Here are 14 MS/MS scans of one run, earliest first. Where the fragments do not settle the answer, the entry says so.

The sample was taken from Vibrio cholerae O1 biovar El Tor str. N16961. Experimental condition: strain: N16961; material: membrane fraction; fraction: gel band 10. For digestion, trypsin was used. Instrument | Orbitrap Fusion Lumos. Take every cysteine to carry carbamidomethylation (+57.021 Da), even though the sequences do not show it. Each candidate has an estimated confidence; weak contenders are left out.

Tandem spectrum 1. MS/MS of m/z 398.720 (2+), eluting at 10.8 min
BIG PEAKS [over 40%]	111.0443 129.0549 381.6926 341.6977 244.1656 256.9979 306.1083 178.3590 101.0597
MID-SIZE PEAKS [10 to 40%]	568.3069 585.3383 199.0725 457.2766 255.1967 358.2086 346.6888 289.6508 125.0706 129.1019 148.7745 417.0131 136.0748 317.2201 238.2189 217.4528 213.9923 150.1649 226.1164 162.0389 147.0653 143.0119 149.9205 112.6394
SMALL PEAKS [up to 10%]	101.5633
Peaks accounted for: y1-H2O+ = 129.10; y2+ = 244.17; y6++ = 341.70; y3+ = 358.21; y4+ = 457.28; y5-NH3+ = 568.31; y5+ = 585.34
Proposed peptide: NPQVNPK [secure, 99%]
Modified residues: none | Elemental formula: C34H57N11O11 | Share of listed intensity explained: 26% | Order not fixed by the main ion series: P6-K7

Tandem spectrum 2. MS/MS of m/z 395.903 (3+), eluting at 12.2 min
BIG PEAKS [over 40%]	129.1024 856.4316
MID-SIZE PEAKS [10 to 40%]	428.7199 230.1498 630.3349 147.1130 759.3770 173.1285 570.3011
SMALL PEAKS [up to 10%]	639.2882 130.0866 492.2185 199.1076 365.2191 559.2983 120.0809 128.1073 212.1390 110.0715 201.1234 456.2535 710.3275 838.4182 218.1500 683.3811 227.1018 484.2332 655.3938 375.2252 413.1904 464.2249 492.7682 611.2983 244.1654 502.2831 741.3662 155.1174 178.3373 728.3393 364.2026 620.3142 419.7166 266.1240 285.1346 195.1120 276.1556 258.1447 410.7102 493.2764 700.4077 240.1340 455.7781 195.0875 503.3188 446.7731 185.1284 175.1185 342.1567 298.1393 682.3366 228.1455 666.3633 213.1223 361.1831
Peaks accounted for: y1-H2O+ = 129.10; y1-NH3+ = 130.09; y1+ = 147.11; b2+ = 228.15; y2-H2O+ = 258.14; y2+ = 276.16; y3+ = 375.23; b8-H2O++ = 446.77; b8++ = 455.78; b4+ = 456.25; y4+ = 503.32; b5+ = 570.30; a6+ = 655.39; b6-NH3+ = 666.36; b6+ = 683.38
Proposed peptide: ARVENIKVEK [probable, 90%]
Modified residues: none | Elemental formula: C51H92N16O16 | Share of listed intensity explained: 36% | Order not fixed by the main ion series: A1-R2, V3-E4
Likely interfering peptide: VTKPEAGHFAK [z=3] - b2+ = 201.12; y2+ = 218.15; y3+ = 365.22; y5+ = 559.30; y6+ = 630.33; y7+ = 759.38; y8+ = 856.43

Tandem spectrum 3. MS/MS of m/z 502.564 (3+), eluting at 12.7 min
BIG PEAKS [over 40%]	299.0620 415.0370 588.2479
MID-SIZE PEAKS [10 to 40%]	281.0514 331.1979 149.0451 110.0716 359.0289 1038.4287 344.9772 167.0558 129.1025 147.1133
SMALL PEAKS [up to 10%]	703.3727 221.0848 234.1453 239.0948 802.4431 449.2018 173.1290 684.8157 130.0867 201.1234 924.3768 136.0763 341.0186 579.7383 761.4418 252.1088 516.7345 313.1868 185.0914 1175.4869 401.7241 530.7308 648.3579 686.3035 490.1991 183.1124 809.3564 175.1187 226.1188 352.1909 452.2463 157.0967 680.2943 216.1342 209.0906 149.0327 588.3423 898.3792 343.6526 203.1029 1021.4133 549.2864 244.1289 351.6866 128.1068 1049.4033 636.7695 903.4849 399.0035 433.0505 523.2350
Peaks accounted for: imm(H) = 110.07; y1-H2O+ = 129.10; y1-NH3+ = 130.09; imm(Y) = 136.08; y1+ = 147.11; y3-H2O++ = 157.10; y2-H2O+ = 216.13; y2+ = 234.15; b2+ = 252.11; y3-H2O+ = 313.19; y3+ = 331.20; b5++ = 343.65; b7++ = 449.20; b4+ = 523.24; b8++ = 530.73; b9-NH3++ = 579.74; b9++ = 588.25; b10++ = 636.77; b11++ = 680.29; y11++ = 684.82; b5+ = 686.30; b9+ = 1175.49
Proposed peptide: HNDRYPNYDPSK [secure, 99%]
Modified residues: none | Elemental formula: C65H92N20O22 | Share of listed intensity explained: 32% | Order not fixed by the main ion series: D3-R4, P6-N7
Likely interfering peptide: VTVDGDIKR [z=2] - y1+ = 175.12; b2+ = 201.12; y5+ = 588.34; y6+ = 703.37; y7+ = 802.44; y8+ = 903.48

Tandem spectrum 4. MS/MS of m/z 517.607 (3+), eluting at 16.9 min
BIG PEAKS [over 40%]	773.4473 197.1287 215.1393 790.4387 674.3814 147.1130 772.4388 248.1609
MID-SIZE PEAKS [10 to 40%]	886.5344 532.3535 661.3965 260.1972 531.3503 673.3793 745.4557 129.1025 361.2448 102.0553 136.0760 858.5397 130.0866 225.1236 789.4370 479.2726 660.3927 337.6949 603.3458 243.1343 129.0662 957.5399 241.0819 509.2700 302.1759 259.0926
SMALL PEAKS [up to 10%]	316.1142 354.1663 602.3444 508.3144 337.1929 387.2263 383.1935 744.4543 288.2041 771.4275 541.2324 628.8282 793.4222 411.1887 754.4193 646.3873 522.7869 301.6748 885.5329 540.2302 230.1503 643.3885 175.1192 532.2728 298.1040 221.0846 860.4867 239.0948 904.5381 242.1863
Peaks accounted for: imm(E) = 102.06; imm(Y) = 136.08; y1+ = 175.12; y5++ = 337.69; y6++ = 387.23; y8++ = 479.27; y9++ = 522.79; y11-H2O++ = 628.83; y5+ = 674.38; y6+ = 773.45; y7+ = 860.49; y8+ = 957.54
Proposed peptide: YLETSPSVEELKR [secure, 99%]
Modified residues: none | Elemental formula: C68H111N17O24 | Share of listed intensity explained: 22% | Order not fixed by the main ion series: Y1-T4, E9-K12
Likely interfering peptide: EIEEGLITK [z=2] - y1+ = 147.11; b2+ = 243.13; y2+ = 248.16; y3+ = 361.24; y5+ = 531.35; y6+ = 660.39; y7+ = 789.44

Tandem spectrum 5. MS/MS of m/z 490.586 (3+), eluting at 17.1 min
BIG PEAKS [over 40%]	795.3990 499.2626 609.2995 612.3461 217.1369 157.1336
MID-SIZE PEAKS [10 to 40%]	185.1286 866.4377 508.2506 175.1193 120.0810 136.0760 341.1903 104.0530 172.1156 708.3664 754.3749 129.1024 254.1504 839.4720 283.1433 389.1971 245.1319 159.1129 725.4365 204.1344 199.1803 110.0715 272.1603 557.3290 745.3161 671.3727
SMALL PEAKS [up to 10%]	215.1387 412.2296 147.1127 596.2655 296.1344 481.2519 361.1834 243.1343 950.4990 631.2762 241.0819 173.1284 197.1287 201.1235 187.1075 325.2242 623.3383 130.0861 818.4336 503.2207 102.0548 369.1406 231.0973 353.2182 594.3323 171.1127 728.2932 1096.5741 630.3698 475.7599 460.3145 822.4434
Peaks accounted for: imm(E) = 102.05; imm(M) = 104.05; imm(H) = 110.07; y1-H2O+ = 129.10; y1-NH3+ = 130.09; y1+ = 147.11; y2-NH3+ = 187.11; y2+ = 204.13; a2+ = 217.14; b2+ = 245.13; internal SAH = 296.13; y3+ = 341.19; y4+ = 412.23; y9-NH3++ = 475.76; y5-H2O+ = 481.25; y5+ = 499.26; b4+ = 503.22; y6-H2O+ = 594.33; y6+ = 612.35; b5+ = 631.28; y7+ = 725.44; b6-NH3+ = 728.29; b6+ = 745.32; y8-NH3+ = 822.44; y8+ = 839.47; y9-NH3+ = 950.50; y10+ = 1096.57
Proposed peptide: MLEEQNLISAHGK [secure, 99%]
Modified residues: none | Elemental formula: C62H104N18O21S | Share of listed intensity explained: 39% | Order not fixed by the main ion series: M1-L2
Likely interfering peptide: LASVTFADR [z=2] - y1+ = 175.12; b2+ = 185.13; b3+ = 272.16; y3+ = 361.18; y4+ = 508.25; y5+ = 609.30; y6+ = 708.37; y7+ = 795.40; y8+ = 866.44

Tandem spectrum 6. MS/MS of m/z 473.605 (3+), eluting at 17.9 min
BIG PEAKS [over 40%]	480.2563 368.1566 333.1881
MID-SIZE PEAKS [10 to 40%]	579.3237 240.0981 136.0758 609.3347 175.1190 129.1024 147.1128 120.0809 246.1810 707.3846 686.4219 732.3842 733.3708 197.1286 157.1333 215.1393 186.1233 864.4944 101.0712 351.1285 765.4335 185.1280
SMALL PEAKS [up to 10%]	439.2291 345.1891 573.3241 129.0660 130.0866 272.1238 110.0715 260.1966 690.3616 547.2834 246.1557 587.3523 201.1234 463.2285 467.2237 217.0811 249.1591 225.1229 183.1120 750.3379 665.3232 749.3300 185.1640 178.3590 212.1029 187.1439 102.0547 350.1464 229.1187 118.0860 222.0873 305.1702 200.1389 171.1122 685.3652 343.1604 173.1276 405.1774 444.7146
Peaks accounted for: imm(E) = 102.05; imm(H) = 110.07; y1-H2O+ = 129.10; y1-NH3+ = 130.09; y1+ = 147.11; a2+ = 157.13; b2+ = 185.13; y2+ = 260.20; y5++ = 305.17; y5+ = 609.33; y7+ = 765.43; y8+ = 864.49
Proposed peptide: IAEAAVVGVPHDIK [probable, 90%]
Modified residues: none | Elemental formula: C64H107N17O19 | Share of listed intensity explained: 17% | Order not fixed by the main ion series: I1-A2, E3-V6, G8-V9, P10-D12

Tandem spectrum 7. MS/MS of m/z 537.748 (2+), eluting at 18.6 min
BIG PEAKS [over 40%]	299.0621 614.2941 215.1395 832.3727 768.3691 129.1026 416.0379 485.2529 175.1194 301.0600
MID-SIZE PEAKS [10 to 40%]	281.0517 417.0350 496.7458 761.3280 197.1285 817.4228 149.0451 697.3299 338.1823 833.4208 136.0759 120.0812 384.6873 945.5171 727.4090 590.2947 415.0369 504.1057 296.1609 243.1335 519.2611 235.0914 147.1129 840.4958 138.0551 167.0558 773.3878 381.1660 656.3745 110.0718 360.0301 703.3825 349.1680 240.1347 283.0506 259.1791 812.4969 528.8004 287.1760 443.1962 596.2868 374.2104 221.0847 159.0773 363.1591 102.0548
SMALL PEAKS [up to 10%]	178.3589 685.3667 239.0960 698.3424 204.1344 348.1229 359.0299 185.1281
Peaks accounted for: a1+ = 102.05; imm(F) = 120.08; imm(Y) = 136.08; y1+ = 175.12; a2+ = 215.14; b2+ = 243.13; b3-H2O+ = 296.16; y2+ = 338.18; internal AM(+15.99)E = 348.12; y5-CH4SO++ = 349.17; y5++ = 381.17; b4-H2O+ = 443.20; y3+ = 485.25; y4-H2O+ = 596.29; y4+ = 614.29; y5-CH4SO+ = 697.33; y5+ = 761.33; y6-CH4SO+ = 768.37; y6+ = 832.37
Proposed peptide: ELAM(+15.99)EFYR [secure, 99%]
Modified residues: oxidation on M4 | Elemental formula: C48H71N11O15S | Share of listed intensity explained: 40% | Order not fixed by the main ion series: E1-L2

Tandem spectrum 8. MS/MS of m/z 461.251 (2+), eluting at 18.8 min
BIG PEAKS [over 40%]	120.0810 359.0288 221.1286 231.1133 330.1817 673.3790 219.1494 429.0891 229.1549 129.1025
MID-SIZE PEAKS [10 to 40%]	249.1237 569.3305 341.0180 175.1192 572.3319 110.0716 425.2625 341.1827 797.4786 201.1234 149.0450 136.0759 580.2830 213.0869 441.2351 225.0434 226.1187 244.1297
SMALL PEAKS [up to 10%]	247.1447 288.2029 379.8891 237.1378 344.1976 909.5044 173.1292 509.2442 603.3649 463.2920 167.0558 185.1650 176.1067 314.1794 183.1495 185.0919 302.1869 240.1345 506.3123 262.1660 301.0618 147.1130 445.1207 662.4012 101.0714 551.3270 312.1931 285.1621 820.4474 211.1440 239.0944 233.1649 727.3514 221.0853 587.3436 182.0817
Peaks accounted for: imm(H) = 110.07; imm(F) = 120.08; y1+ = 175.12; a2+ = 221.13; b2-H2O+ = 231.11; b2+ = 249.12; y2+ = 288.20; y3+ = 425.26; y4+ = 572.33; y5+ = 673.38; y6+ = 820.45
Proposed peptide: TFTFHIR [secure, 99%]
Modified residues: none | Elemental formula: C44H64N12O10 | Share of listed intensity explained: 35% | Order not fixed by the main ion series: none

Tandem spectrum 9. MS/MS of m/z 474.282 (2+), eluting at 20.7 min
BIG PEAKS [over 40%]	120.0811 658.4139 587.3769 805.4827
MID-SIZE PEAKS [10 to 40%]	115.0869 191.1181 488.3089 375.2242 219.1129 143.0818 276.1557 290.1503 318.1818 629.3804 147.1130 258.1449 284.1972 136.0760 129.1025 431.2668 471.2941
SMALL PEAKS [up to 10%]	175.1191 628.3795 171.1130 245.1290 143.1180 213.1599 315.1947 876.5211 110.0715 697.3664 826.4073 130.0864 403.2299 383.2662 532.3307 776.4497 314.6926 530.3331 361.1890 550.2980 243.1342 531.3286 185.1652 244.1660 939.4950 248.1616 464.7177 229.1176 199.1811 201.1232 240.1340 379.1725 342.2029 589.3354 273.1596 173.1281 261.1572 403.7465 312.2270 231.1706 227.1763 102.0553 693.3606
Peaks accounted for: imm(E) = 102.06; a2+ = 115.09; imm(F) = 120.08; y1-H2O+ = 129.10; y1-NH3+ = 130.09; b2+ = 143.08; internal AV-CO = 143.12; y1+ = 147.11; internal AV = 171.11; internal VL-CO = 185.17; internal AF-CO = 191.12; internal VE-CO = 201.12; internal VL = 213.16; internal AF = 219.11; internal VE = 229.12; y2-H2O+ = 258.14; y2+ = 276.16; internal AVL = 284.20; b3+ = 290.15; internal VLV = 312.23; internal FAV = 318.18; internal LVE = 342.20; b4+ = 361.19; y3+ = 375.22; internal AVLV = 383.27; internal FAVL = 431.27; y4+ = 488.31; y5+ = 587.38; y6+ = 658.41; y7+ = 805.48; y8+ = 876.52
Proposed peptide: AAFAVLVEK [secure, 99%]
Modified residues: none | Elemental formula: C45H74N10O12 | Share of listed intensity explained: 77% | Order not fixed by the main ion series: none

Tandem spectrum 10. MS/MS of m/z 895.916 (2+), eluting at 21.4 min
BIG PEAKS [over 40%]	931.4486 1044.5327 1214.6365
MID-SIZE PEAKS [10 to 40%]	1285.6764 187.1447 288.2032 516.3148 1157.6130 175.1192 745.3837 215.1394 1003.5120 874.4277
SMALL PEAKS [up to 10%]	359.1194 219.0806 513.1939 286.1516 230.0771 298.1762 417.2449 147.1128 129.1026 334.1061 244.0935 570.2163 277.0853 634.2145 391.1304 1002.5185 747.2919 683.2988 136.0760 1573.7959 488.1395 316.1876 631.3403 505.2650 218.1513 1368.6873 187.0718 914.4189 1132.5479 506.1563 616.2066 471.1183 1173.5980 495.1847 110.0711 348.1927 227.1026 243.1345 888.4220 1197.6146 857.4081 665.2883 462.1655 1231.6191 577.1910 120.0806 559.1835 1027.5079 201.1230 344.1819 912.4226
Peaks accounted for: y1+ = 175.12; internal GE = 187.07; internal EI-CO = 215.14; internal M(+15.99)A = 219.08; b3+ = 230.08; internal EI = 243.13; internal EN = 244.09; internal EM(+15.99) = 277.09; y2+ = 288.20; internal GEM(+15.99) = 334.11; b4+ = 359.12; internal GGEM(+15.99) = 391.13; y3+ = 417.24; b5-H2O+ = 488.14; b5+ = 506.16; b6-CH4SO+ = 513.19; y4+ = 516.31; b6-H2O+ = 559.18; b7-CH4SO+ = 570.22; b6+ = 577.19; b7-H2O+ = 616.21; y5+ = 631.34; b7+ = 634.21; b8-CH4SO+ = 683.30; y6+ = 745.38; b8+ = 747.29; y7-NH3+ = 857.41; y7+ = 874.43; y8-NH3+ = 914.42; y8+ = 931.45; y9-NH3+ = 1027.51; y9+ = 1044.53; y10+ = 1157.61; y11-NH3+ = 1197.61; y11+ = 1214.64; y12+ = 1285.68
Proposed peptide: DGGEM(+15.99)AGLLGENDVEIR [secure, 99%]
Modified residues: oxidation on M5 | Elemental formula: C72H119N21O30S | Share of listed intensity explained: 76% | Order not fixed by the main ion series: D1-G3

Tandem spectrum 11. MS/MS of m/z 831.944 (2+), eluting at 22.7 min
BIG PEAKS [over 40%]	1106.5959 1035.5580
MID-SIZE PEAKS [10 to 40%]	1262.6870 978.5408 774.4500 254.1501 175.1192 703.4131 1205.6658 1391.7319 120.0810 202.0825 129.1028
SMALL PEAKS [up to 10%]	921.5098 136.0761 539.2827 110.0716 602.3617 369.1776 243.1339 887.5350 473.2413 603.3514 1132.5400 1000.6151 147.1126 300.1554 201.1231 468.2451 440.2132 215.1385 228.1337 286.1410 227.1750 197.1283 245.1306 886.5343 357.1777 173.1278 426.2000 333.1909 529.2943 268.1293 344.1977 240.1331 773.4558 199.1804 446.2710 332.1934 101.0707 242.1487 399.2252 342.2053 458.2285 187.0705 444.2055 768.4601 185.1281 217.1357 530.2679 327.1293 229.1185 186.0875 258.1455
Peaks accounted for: imm(F) = 120.08; internal SI-CO = 173.13; y1+ = 175.12; internal AGG = 186.09; internal EG = 187.07; internal SI = 201.12; internal IE-CO = 215.14; internal GVA = 228.13; internal TGV-H2O = 240.13; internal IE = 243.13; b3-H2O+ = 254.15; internal TGV = 258.15; internal EGV-H2O = 268.13; internal EGV = 286.14; internal IEG = 300.16; y3+ = 333.19; internal EGVA = 357.18; internal IEGV = 399.23; b5-H2O+ = 440.21; y4+ = 446.27; b5+ = 458.23; b6-H2O+ = 539.28; y6+ = 602.36; y7+ = 703.41; y8+ = 774.45; y9+ = 921.51; y10+ = 978.54; y11+ = 1035.56; y12+ = 1106.60; y13+ = 1205.67; y14+ = 1262.69; y15+ = 1391.73
Proposed peptide: ASIEGVAGGFATGVLSAR [secure, 99%]
Modified residues: none | Elemental formula: C72H119N21O24 | Share of listed intensity explained: 71% | Order not fixed by the main ion series: A1-I3, G13-V14, S16-A17

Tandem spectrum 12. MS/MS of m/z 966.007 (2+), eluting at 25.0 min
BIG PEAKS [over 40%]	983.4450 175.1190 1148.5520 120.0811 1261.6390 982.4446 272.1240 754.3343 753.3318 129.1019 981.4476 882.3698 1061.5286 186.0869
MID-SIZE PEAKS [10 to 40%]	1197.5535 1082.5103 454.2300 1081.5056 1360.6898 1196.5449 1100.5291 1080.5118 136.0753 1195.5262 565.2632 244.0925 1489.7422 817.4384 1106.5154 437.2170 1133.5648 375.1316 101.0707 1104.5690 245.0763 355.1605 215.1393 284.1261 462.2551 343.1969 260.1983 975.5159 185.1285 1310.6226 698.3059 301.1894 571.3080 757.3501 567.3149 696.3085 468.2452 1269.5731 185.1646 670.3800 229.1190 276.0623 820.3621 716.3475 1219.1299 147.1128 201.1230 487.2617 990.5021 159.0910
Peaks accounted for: imm(Q) = 101.07; y1+ = 175.12; b3+ = 343.20; b9-H2O++ = 462.26; b5+ = 571.31; b6+ = 670.38; y8+ = 990.50; y9+ = 1061.53; y10+ = 1148.55; y11+ = 1261.64; y12+ = 1360.69; y13+ = 1489.74
Proposed peptide: KVDVEVISATELSEQQR [secure, 99%]
Modified residues: none | Elemental formula: C81H139N23O31 | Share of listed intensity explained: 23% | Order not fixed by the main ion series: K1-D3, T10-Q16

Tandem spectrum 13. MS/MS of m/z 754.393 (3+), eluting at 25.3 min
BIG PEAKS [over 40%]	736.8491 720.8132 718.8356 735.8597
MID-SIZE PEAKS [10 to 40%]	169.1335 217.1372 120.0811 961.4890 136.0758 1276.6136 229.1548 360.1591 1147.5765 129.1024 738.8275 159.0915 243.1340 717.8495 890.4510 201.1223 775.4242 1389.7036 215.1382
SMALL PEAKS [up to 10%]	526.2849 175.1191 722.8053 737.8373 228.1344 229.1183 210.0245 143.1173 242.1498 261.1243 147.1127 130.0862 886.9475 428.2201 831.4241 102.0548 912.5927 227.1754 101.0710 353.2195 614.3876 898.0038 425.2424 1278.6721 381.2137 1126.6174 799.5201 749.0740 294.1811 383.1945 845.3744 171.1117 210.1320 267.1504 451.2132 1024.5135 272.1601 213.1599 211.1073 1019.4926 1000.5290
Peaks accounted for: imm(Q) = 101.07; imm(E) = 102.05; y1-H2O+ = 129.10; y1-NH3+ = 130.09; y1+ = 147.11; imm(W) = 159.09; a2+ = 217.14; b3+ = 360.16; y6+ = 775.42; y7+ = 890.45; y8+ = 961.49; y9+ = 1147.58; y10+ = 1276.61; y11+ = 1389.70
Proposed peptide: LMDLQTGLIEWADETEIRK [probable, 90%]
Modified residues: none | Elemental formula: C99H161N25O33S | Share of listed intensity explained: 23% | Order not fixed by the main ion series: L1-D3, L4-L8, E14-R18

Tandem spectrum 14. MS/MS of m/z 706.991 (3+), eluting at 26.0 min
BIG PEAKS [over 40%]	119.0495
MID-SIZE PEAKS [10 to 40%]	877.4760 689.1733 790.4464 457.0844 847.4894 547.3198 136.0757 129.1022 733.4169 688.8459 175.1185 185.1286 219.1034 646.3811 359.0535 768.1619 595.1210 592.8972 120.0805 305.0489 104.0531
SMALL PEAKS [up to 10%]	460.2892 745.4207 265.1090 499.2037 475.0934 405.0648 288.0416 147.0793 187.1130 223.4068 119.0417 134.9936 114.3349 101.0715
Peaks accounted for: imm(M) = 104.05; y1+ = 175.12; b2+ = 185.13; y4+ = 460.29; y5+ = 547.32; y6+ = 646.38; y7+ = 733.42; y8+ = 790.45; y9+ = 877.48
Proposed peptide: IAAEMVDSM(+15.99)MM(+15.99)SGSVSAITR [outside chance, 15%] or IAAEM(+15.99)VDSMMM(+15.99)SGSVSAITR [outside chance, 15%] or IAAEMVDSM(+15.99)M(+15.99)MSGSVSAITR [outside chance, 15%] or IAAEM(+15.99)VDSM(+15.99)MMSGSVSAITR [outside chance, 15%]
These differ only in where the modification sits.